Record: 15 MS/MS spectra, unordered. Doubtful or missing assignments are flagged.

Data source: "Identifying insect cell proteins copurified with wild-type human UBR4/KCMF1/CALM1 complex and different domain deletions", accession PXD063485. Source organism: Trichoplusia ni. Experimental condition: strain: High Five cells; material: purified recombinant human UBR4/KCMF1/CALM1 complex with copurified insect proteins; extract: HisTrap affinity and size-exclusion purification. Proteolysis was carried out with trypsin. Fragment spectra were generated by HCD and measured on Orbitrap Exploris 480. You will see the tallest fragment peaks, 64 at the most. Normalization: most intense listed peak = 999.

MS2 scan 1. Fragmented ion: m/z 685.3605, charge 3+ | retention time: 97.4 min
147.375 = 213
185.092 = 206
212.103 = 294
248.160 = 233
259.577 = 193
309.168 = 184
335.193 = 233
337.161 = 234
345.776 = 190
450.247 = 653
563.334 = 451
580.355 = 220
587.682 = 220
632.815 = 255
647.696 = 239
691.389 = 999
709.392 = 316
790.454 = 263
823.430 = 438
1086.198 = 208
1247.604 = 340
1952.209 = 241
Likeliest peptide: (+43.01)-VGHILQVPNTENINFSTK, fairly confident
Peaks accounted for:
212.103	internal-PN
248.160	y_2
309.168	a_3
335.193	y_3
337.161	b_3
450.247	b_4
563.334	b_5
632.815	y_11^2+
691.389	b_6
709.392	y_6
790.454	b_7
823.430	y_7
1247.604	y_11-17

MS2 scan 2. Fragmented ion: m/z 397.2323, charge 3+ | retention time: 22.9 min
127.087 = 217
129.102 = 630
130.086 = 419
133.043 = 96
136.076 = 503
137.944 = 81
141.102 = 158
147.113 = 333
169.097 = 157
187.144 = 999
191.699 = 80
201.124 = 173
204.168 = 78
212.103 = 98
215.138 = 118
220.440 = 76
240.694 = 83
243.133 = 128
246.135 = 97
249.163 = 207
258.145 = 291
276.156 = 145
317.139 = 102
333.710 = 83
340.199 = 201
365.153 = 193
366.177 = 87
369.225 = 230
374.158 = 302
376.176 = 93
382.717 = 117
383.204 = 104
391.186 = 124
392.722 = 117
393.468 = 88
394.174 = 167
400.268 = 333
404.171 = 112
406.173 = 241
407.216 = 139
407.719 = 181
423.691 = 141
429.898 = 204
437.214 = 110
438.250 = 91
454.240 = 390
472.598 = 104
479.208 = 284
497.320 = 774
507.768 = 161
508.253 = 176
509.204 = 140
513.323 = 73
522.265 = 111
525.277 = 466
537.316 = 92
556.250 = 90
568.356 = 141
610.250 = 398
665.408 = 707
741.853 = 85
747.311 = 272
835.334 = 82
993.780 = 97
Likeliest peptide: (+43.01)-KPNAAPAPPRK, tentative
Peaks accounted for:
129.102	y_1-18
130.086	y_1-17
147.113	y_1
249.163	y_4^2+
340.199	y_10^3+
366.177	b_3-17
383.204	b_3
400.268	y_3
437.214	b_4-17
454.240	b_4
497.320	y_4
508.253	b_5-17
522.265	internal-PNAAPA
525.277	b_5
568.356	y_5
665.408	y_6

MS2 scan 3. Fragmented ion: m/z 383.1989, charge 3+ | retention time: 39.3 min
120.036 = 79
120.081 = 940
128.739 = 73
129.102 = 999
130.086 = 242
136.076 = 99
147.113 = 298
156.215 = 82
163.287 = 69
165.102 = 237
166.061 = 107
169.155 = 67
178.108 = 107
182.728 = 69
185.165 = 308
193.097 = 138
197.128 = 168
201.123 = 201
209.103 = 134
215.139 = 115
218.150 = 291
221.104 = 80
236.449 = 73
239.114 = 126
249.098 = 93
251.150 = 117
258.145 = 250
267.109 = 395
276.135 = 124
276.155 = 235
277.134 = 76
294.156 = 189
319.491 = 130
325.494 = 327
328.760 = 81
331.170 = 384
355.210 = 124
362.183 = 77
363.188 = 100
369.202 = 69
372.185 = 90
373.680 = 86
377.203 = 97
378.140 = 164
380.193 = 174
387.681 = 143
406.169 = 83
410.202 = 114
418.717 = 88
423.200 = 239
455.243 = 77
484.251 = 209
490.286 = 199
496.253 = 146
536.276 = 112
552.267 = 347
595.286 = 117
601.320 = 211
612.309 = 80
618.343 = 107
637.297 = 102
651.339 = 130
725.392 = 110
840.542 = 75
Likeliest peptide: (+43.01)-IHELQEHAK, fairly confident
Peaks accounted for:
129.102	a_1
130.086	y_1-17
147.113	y_1
178.108	y_3^2+
201.123	y_2-17
218.150	y_2
294.156	b_2
331.170	y_8^3+
355.210	y_3
362.183	internal-HEL-18
380.193	internal-HEL
418.717	y_7-18^2+
423.200	b_3
484.251	y_4
496.253	y_8^2+
536.276	b_4
595.286	y_5-17
612.309	y_5
725.392	y_6

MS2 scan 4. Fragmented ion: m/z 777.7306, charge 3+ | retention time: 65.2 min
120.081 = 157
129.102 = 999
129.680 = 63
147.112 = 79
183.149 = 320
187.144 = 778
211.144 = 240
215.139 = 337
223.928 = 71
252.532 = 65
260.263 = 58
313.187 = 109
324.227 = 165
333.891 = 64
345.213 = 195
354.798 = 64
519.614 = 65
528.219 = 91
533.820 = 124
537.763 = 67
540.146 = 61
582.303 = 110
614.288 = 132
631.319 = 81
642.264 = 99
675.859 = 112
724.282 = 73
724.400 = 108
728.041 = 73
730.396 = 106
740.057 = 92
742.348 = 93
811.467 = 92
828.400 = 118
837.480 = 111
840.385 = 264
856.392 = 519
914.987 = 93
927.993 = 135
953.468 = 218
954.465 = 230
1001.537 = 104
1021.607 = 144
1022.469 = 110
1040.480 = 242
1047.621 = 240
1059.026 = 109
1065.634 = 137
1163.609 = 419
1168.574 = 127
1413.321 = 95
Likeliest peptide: TLFDHQNPSKPIIVQTS(+79.97)PTK, fairly confident; TLFDHQNPSKPIIVQT(+79.97)SPTK, doubtful
Too few site-determining ions to place the modification firmly.
Peaks accounted for (top candidate):
120.081	immonium F
129.102	y_1-18
147.112	y_1
183.149	internal-PI-28
187.144	a_2
211.144	internal-PI
215.139	b_2
313.187	internal-PSK
324.227	internal-PII
345.213	y_3
528.219	internal-FDHQ
582.303	y_10^2+
614.288	b_5
724.282	y_6-17
742.348	b_6
828.400	a_7
840.385	y_7
856.392	b_7
953.468	y_8
954.465	y_8 iso1
1022.469	b_9-18
1040.480	b_9
1059.026	y_18^2+
1065.634	y_10-98
1163.609	y_10
1168.574	b_10

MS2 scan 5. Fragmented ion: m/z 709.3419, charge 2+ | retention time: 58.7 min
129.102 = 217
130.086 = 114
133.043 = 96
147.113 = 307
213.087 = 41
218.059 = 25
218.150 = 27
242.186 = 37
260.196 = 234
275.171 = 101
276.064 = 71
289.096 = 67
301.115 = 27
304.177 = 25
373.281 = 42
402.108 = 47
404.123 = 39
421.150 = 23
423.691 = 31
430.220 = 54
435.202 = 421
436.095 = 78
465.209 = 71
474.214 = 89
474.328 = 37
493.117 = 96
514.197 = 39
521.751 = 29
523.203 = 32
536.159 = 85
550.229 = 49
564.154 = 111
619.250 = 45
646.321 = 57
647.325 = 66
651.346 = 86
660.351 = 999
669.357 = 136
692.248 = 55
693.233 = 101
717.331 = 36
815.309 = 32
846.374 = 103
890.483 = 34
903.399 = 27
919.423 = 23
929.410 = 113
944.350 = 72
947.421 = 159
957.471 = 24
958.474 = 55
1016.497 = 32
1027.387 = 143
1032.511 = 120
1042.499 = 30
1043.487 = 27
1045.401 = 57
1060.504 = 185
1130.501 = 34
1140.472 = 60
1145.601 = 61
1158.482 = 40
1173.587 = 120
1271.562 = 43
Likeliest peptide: RFGS(+79.97)ASEETILK, fairly confident
Peaks accounted for:
129.102	y_1-18
130.086	y_1-17
147.113	y_1
242.186	y_2-18
260.196	y_2
304.177	b_2
373.281	y_3
423.691	b_8-98^2+
430.220	b_4-98
474.214	b_9-98^2+
474.328	y_4
514.197	b_9-18^2+
523.203	b_9^2+
660.351	precursor-98^2+
717.331	b_7-98
815.309	b_7
846.374	b_8-98
890.483	y_8
944.350	b_8
947.421	b_9-98
1027.387	b_9-18
1045.401	b_9
1060.504	b_10-98
1140.472	b_10-18
1158.482	b_10
1173.587	b_11-98
1271.562	b_11

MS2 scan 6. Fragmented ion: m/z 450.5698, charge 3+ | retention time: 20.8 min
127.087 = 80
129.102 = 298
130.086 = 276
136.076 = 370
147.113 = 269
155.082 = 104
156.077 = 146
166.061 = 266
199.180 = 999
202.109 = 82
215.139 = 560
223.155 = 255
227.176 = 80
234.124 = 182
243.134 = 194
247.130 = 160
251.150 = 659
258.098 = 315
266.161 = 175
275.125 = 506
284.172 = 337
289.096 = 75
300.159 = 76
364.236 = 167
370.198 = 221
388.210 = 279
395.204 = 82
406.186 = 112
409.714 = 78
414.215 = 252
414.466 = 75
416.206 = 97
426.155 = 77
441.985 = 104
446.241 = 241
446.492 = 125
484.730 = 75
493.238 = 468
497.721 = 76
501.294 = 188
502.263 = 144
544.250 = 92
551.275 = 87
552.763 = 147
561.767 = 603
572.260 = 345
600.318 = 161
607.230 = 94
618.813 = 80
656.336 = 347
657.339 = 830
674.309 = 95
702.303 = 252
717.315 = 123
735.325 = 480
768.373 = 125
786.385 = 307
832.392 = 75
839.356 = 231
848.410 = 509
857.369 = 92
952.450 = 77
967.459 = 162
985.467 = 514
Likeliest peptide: LIHHLYC(+57.02)QHK selected as M+1, confident
Peaks accounted for:
129.102	y_1-18
130.086	y_1-17
136.076	immonium Y
147.113	y_1
199.180	a_2
227.176	b_2
247.130	internal-HH-28
251.150	b_4^2+
266.161	y_2-18
275.125	internal-HH
284.172	y_2
289.096	internal-C(+57.02)Q
364.236	b_3
388.210	internal-IHH
395.204	y_3-17
414.215	internal-HLY
426.155	internal-C(+57.02)QH
484.730	y_7-17^2+
493.238	y_7^2+
501.294	b_4
551.275	internal-HHLY
561.767	y_8^2+
572.260	y_4
735.325	y_5
848.410	y_6
985.467	y_7

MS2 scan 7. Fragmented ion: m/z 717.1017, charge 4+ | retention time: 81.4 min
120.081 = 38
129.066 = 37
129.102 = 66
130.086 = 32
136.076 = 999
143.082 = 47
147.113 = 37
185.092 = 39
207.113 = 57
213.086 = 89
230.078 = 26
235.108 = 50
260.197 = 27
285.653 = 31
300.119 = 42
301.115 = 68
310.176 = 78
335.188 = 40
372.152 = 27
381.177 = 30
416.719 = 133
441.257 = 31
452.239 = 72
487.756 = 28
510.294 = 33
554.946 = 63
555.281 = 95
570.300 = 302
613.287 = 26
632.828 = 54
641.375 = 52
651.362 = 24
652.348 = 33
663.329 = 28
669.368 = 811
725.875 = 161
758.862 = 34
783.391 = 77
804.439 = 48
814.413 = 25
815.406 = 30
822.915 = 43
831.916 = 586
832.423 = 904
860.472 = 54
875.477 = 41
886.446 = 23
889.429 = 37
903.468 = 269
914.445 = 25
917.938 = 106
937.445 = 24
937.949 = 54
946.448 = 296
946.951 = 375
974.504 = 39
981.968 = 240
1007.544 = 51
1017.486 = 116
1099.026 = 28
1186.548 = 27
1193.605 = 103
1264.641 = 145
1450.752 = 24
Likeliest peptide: (+43.01)-RQLEVYAAGGDPDSVAGEFGRHSLYK, leaning
Peaks accounted for:
120.081	immonium F
129.066	internal-AG
129.102	y_1-18
130.086	y_1-17
136.076	immonium Y
143.082	internal-AA
147.113	y_1
185.092	internal-DP-28
207.113	internal-YA-28
213.086	internal-DP
230.078	internal-GGD
235.108	internal-YA
285.653	b_4^2+
300.119	internal-PDS
301.115	internal-AGGD
310.176	y_2
335.188	b_5^2+
416.719	b_6^2+
441.257	b_3
452.239	b_7^2+
487.756	b_8^2+
510.294	y_4
554.946	y_15^3+
555.281	y_15^3+ iso1
570.300	b_4
632.828	y_11^2+
641.375	a_5
651.362	b_5-18
652.348	b_5-17
669.368	b_5
725.875	y_13^2+
783.391	y_14^2+
804.439	a_6
814.413	b_6-18
815.406	b_6-17
822.915	y_15-18^2+
831.916	y_15^2+
832.423	b_6
860.472	y_7
875.477	a_7
886.446	b_7-17
889.429	y_16^2+
903.468	b_7
917.938	y_17^2+
937.445	y_18-18^2+
946.448	y_18^2+
946.951	y_18^2+ iso1
974.504	b_8
981.968	y_19^2+
1007.544	y_8
1017.486	y_20^2+
1099.026	y_21^2+
1186.548	b_11-17
1193.605	y_10
1264.641	y_11
1450.752	y_13

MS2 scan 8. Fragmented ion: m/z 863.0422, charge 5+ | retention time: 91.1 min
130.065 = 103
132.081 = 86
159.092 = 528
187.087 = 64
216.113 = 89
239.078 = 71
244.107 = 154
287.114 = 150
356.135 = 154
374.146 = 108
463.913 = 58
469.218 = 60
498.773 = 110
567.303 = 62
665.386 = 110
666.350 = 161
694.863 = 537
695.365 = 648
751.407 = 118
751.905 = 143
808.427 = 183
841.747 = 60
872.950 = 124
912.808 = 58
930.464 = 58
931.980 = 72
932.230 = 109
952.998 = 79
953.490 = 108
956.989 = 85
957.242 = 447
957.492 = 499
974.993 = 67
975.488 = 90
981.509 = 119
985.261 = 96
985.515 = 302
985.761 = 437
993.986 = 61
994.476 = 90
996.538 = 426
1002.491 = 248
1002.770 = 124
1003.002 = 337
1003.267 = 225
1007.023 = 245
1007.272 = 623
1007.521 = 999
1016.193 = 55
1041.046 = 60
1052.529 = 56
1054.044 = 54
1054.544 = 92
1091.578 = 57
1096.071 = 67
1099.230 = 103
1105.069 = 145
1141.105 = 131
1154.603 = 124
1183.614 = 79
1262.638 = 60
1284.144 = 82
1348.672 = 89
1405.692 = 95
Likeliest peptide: (+43.01)-GWSITC(+57.02)LRPAPPLRPQSFTVGSDENIGPTHPYAPHQRK, doubtful
Peaks accounted for:
159.092	immonium W
287.114	b_2
356.135	b_3-18
374.146	b_3
469.218	b_4-18
498.773	y_8^2+
567.303	y_9^2+
665.386	y_5
666.350	y_11^2+
694.863	y_12^2+
695.365	y_12^2+ iso1
751.407	y_13^2+
751.905	y_13^2+ iso1
808.427	y_14^2+
872.950	y_15^2+
930.464	y_16^2+
993.986	y_18-17^2+
996.538	y_8
1002.491	y_18^2+
1003.002	y_18^2+ iso1
1054.544	b_18^2+
1096.071	b_19-18^2+
1105.069	b_19^2+
1154.603	b_20^2+
1284.144	b_23^2+
1348.672	b_24^2+
1405.692	b_25^2+

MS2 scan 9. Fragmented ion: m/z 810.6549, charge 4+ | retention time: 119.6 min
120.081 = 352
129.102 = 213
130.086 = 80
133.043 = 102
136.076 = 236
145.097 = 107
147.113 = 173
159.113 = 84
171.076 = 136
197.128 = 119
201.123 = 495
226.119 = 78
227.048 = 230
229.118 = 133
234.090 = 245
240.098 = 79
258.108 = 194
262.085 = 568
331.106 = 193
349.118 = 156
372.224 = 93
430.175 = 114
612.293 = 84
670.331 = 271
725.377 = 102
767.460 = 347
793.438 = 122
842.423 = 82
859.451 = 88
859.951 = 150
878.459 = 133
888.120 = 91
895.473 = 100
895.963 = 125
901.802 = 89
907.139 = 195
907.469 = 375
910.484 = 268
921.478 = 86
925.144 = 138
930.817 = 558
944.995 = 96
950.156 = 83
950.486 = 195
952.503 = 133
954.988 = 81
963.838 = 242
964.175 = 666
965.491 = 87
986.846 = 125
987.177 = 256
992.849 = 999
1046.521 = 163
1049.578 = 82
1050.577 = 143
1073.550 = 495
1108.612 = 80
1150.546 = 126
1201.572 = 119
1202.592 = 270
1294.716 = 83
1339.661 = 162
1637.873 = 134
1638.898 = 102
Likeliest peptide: TC(+57.02)SVASSILRAYFVLTEHEYGFQQFRK selected as M+2, fairly confident
Peaks accounted for:
120.081	immonium F
129.102	y_1-18
130.086	y_1-17
133.043	immonium C(cam)
136.076	immonium Y
147.113	y_1
201.123	internal-SI
234.090	a_2
262.085	b_2
331.106	b_3-18
349.118	b_3
430.175	b_4-18
670.331	y_10^2+
907.139	y_22^3+
907.469	y_22^3+ iso1
910.484	y_7
930.817	y_23^3+
963.838	y_24^3+
964.175	y_24^3+ iso1
992.849	y_25^3+
1046.521	y_16^2+
1073.550	y_8
1202.592	y_9
1339.661	y_10

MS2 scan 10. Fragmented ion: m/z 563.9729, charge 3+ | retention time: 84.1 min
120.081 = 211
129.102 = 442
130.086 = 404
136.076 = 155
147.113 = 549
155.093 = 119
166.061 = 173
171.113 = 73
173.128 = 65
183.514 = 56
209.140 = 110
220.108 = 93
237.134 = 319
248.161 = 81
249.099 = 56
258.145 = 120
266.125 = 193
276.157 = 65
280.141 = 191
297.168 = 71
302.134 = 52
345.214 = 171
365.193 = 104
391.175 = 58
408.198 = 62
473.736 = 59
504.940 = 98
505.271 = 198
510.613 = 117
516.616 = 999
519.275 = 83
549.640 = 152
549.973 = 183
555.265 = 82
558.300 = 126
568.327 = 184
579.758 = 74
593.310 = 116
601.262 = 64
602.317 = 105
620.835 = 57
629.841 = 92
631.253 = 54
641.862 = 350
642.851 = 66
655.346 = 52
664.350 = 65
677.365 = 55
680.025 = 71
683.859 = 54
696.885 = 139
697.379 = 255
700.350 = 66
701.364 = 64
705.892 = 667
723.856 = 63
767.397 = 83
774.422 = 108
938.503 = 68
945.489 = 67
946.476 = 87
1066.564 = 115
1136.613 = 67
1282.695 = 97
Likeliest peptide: (+43.01)-VHQFLVRTFSSPTK, fairly confident
Peaks accounted for:
120.081	immonium F
129.102	y_1-18
130.086	y_1-17
147.113	y_1
248.161	y_2
266.125	internal-HQ
280.141	b_2
345.214	y_3
391.175	b_3-17
408.198	b_3
516.616	y_13^3+
519.275	y_5
555.265	b_4
558.300	precursor-17^3+
568.327	y_10^2+
620.835	b_10-18^2+
629.841	b_10^2+
641.862	y_11^2+
664.350	b_11-18^2+
696.885	y_12-18^2+
697.379	y_12-17^2+
705.892	y_12^2+
767.397	y_7
774.422	y_13^2+

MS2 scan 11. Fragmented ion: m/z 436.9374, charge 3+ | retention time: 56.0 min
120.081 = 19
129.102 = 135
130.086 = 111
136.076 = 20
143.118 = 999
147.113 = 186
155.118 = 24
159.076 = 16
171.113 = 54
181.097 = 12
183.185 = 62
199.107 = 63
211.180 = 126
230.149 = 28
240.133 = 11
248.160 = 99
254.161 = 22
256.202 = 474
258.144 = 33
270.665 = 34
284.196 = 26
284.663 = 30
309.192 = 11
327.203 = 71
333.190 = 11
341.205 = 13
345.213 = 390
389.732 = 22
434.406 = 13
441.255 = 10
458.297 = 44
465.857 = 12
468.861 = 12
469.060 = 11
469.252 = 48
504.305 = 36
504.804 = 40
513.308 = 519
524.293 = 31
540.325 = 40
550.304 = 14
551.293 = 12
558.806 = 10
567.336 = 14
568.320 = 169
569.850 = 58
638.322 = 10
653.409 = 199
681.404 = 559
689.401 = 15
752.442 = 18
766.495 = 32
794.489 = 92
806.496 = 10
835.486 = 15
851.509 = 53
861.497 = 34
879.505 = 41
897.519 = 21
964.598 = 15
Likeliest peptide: (+57.02)-LIPRNTVIPTK, fairly confident
Peaks accounted for:
129.102	y_1-18
130.086	y_1-17
143.118	a_1
147.113	y_1
171.113	b_1
181.097	internal-PT-18
199.107	internal-PT
230.149	y_2-18
248.160	y_2
254.161	internal-PR
256.202	a_2
284.196	b_2
327.203	y_3-18
345.213	y_3
458.297	y_4
469.252	internal-PRNT
504.305	y_9-18^2+
504.804	y_9-18^2+ iso1
513.308	y_9^2+
568.320	internal-PRNTV
569.850	y_10^2+
681.404	internal-PRNTVI
752.442	b_6
851.509	b_7
964.598	b_8

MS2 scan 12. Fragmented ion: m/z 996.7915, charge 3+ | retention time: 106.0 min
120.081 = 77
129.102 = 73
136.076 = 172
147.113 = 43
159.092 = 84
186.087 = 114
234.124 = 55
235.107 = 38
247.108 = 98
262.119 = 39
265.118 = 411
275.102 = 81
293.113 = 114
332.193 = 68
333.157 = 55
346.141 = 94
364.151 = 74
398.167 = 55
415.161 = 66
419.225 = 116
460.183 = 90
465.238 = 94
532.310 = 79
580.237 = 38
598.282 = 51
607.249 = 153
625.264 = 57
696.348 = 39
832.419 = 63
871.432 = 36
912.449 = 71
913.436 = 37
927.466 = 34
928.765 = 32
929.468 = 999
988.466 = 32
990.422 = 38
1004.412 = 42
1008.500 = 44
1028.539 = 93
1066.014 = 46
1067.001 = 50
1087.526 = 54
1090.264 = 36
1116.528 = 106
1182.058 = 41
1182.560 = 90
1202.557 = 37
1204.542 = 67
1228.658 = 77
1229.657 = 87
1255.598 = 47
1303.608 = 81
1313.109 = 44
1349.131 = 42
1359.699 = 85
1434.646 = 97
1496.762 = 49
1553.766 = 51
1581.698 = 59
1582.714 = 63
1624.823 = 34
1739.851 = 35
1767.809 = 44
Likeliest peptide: EYANFMTDYLDAGHMSLVPGNELSQGK selected as M+1, confident
Peaks accounted for:
120.081	immonium F
129.102	y_1-18
136.076	immonium Y
147.113	y_1
186.087	internal-AN
234.124	internal-NF-28
235.107	internal-YA
262.119	internal-NF
265.118	a_2
275.102	b_2-18
293.113	b_2
332.193	y_3
333.157	internal-ANF
346.141	b_3-18
364.151	b_3
398.167	internal-PGNE
419.225	y_4
460.183	b_4-18
465.238	y_9^2+
532.310	y_5
598.282	internal-PGNELS
607.249	b_5-18
625.264	b_5
832.419	y_8
912.449	y_9-17
929.468	y_9
1008.500	y_19^2+
1028.539	y_10
1066.014	y_20^2+
1116.528	y_21^2+
1182.058	y_22^2+
1182.560	y_22^2+ iso1
1228.658	y_12
1229.657	y_12 iso1
1255.598	y_23^2+
1303.608	y_24-18^2+
1359.699	y_13
1496.762	y_14
1553.766	y_15
1624.823	y_16
1739.851	y_17

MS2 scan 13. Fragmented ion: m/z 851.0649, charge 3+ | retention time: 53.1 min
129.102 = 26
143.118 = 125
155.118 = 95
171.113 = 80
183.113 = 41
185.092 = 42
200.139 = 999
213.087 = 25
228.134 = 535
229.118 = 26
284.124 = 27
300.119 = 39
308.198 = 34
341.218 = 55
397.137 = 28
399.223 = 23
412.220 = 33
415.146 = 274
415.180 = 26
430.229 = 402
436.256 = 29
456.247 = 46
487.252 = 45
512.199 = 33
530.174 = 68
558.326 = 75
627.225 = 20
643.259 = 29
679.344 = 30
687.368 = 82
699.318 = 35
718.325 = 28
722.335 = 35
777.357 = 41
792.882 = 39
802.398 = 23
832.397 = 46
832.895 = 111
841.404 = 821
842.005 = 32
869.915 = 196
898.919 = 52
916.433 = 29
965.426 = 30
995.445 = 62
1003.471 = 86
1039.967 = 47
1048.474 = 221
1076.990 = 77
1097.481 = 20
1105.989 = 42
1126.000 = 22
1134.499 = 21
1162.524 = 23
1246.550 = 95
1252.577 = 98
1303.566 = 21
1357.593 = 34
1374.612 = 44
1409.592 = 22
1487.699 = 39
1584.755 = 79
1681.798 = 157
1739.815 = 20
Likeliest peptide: (+57.02)-AVIDPSDDPPLQNESNDEKPGEK, leaning
Peaks accounted for:
129.102	y_1-18
185.092	internal-PS
200.139	a_2
213.087	internal-DP
228.134	b_2
229.118	internal-ID
284.124	internal-PGE
300.119	internal-DPS
308.198	internal-PPL
341.218	b_3
412.220	y_4-18
415.146	internal-DPSD
430.229	y_4
436.256	internal-PPLQ
456.247	b_4
512.199	internal-PSDDP
558.326	y_5
679.344	internal-PPLQNE
687.368	y_6
792.882	y_14^2+
802.398	y_7
832.397	y_15-18^2+
832.895	y_15-17^2+
841.404	y_15^2+
898.919	y_16^2+
916.433	y_8
1003.471	y_9
1039.967	y_19-17^2+
1048.474	y_19^2+
1097.481	y_20-17^2+
1105.989	y_20^2+
1162.524	y_21^2+
1246.550	y_11
1357.593	y_12-17
1374.612	y_12
1487.699	y_13
1584.755	y_14
1681.798	y_15

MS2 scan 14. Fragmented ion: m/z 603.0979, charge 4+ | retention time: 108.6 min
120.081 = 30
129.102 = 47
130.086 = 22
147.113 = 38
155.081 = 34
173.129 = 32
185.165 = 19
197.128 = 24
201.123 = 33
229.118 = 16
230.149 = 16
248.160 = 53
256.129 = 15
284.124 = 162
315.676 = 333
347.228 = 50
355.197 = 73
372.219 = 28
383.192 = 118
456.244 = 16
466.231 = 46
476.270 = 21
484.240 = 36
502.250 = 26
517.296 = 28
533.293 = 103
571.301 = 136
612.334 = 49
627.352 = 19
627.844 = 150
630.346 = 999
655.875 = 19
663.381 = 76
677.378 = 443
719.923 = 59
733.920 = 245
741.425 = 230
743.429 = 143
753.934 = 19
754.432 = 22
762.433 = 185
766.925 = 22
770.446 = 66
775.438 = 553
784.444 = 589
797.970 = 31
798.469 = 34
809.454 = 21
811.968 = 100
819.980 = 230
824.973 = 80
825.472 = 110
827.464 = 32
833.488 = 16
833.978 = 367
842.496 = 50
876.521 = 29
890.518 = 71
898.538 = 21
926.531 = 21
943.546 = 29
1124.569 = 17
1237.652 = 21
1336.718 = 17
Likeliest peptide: (+43.01)-VIRTLDERDIVITVLPGEVTK, tentative
Peaks accounted for:
129.102	y_1-18
130.086	y_1-17
147.113	y_1
155.081	internal-PG
173.129	internal-TV-28
201.123	internal-TV
229.118	internal-LD
230.149	y_2-18
248.160	y_2
284.124	internal-PGE
315.676	y_6^2+
347.228	y_3
372.219	y_7^2+
383.192	internal-PGEV
476.270	y_4
484.240	internal-PGEVT
533.293	y_5
571.301	b_9^2+
612.334	y_6-18
627.844	b_10^2+
630.346	y_6
677.378	b_11^2+
733.920	b_12^2+
741.425	b_6
743.429	y_7
775.438	b_13-18^2+
784.444	b_13^2+
824.973	b_14-18^2+
825.472	y_8-17
833.978	b_14^2+
842.496	y_8
890.518	b_15^2+
943.546	y_9
1124.569	b_9-17
1237.652	b_10-17
1336.718	b_11-17

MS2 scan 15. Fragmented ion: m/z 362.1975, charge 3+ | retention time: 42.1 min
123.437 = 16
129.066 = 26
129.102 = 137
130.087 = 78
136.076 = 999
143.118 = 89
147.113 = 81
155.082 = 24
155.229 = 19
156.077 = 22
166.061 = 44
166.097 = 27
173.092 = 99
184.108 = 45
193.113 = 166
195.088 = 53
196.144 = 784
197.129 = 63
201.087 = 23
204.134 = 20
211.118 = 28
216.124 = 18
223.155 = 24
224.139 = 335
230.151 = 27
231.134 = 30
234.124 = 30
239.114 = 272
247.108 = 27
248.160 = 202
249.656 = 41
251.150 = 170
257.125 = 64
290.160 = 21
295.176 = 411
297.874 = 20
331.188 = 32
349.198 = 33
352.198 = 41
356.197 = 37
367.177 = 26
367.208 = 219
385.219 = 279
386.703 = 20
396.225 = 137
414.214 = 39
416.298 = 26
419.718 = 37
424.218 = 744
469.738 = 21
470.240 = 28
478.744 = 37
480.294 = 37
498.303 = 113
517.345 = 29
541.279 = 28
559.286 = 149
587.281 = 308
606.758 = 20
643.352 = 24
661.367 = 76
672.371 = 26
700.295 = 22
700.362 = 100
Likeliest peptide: QIAE(-18.01)YLHTK, fairly confident
Peaks accounted for:
129.102	y_1-18
130.087	y_1-17
136.076	immonium Y
147.113	y_1
184.108	y_3-18^2+
193.113	y_3^2+
211.118	internal-HT-28
223.155	internal-LH-28
224.139	b_2-18
230.151	y_2-18
231.134	y_2-17
239.114	internal-HT
248.160	y_2
249.656	y_4^2+
251.150	internal-LH
295.176	b_3-18
331.188	y_5^2+
352.198	internal-LHT
356.197	precursor-18^3+
367.208	y_3-18
385.219	y_3
386.703	y_6^2+
396.225	a_4
414.214	internal-YLH
424.218	b_4
469.738	b_8^2+
480.294	y_4-18
498.303	y_4
559.286	a_5
587.281	b_5
643.352	y_5-18
661.367	y_5
672.371	a_6
700.362	b_6